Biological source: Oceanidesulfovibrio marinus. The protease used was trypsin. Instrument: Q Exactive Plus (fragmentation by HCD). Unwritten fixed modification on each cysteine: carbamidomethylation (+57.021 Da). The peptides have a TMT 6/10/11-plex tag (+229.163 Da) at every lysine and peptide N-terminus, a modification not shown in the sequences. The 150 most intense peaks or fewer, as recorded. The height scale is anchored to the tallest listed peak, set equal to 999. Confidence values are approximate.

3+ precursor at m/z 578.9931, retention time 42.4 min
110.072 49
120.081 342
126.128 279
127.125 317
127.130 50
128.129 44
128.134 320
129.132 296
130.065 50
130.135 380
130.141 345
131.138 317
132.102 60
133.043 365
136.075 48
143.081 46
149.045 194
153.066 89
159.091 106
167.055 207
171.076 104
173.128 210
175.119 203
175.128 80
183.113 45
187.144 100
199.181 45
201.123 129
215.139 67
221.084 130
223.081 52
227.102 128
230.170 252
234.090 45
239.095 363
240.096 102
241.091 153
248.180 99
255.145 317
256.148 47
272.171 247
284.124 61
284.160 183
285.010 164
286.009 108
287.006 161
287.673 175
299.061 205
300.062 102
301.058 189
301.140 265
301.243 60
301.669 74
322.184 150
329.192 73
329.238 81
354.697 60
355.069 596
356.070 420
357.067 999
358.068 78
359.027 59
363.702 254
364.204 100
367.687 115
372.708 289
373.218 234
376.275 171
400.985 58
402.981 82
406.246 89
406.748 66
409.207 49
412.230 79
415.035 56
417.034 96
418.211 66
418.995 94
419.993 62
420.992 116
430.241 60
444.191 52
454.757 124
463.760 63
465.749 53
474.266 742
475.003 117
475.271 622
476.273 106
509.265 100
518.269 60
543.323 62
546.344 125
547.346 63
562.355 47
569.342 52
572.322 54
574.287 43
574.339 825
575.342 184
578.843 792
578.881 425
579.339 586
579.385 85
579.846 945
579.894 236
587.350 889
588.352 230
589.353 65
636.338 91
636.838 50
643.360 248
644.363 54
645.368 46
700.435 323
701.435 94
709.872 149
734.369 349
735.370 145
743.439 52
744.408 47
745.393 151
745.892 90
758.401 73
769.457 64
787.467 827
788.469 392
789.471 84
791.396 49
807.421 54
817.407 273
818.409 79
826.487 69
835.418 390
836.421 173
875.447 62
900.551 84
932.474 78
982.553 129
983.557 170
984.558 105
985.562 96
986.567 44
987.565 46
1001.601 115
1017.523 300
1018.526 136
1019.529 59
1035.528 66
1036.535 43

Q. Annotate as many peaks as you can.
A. 175.12 = y1; 272.17 = y2; 373.22 = y3; 474.27 = y4; 587.35 = y5; 700.44 = y6; 787.47 = y7; 900.55 = y8; 1001.60 = y9; 574.34 = b4; 734.37 = b5; 835.42 = b6; 1035.53 = b8; 255.15 = y2-NH3; 569.34 = y5-H2O; 769.46 = y7-H2O; 817.41 = b6-H2O; 1017.52 = b8-H2O; 546.34 = a4; 807.42 = a6; 133.04 = Imm-C(cam); 230.17 = intact tag; 126.13 = reporter ion; 127.13 = reporter ion; 127.13 = reporter ion; 128.13 = reporter ion; 128.13 = reporter ion; 129.13 = reporter ion; 130.14 = reporter ion; 130.14 = reporter ion; 131.14 = reporter ion; 256.15 = y2-NH3 isotope; 547.35 = a4 isotope; 575.34 = b4 isotope; 588.35 = y5 isotope; 589.35 = y5 2nd isotope; 701.44 = y6 isotope; 735.37 = b5 isotope; 788.47 = y7 isotope; 789.47 = y7 2nd isotope; 818.41 = b6-H2O isotope; 836.42 = b6 isotope; 1018.53 = b8-H2O isotope; 1019.53 = b8-H2O 2nd isotope; 1036.54 = b8 isotope

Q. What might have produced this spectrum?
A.
  STGVCTLSILTTPR: 99%

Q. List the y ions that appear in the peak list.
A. y1, y2, y3, y4, y5, y6, y7, y8 and y9.

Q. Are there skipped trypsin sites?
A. No site was missed.

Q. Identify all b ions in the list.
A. b4, b5, b6 and b8.

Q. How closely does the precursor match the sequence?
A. The error is +1.5 ppm, given a calculated m/z of 578.9922.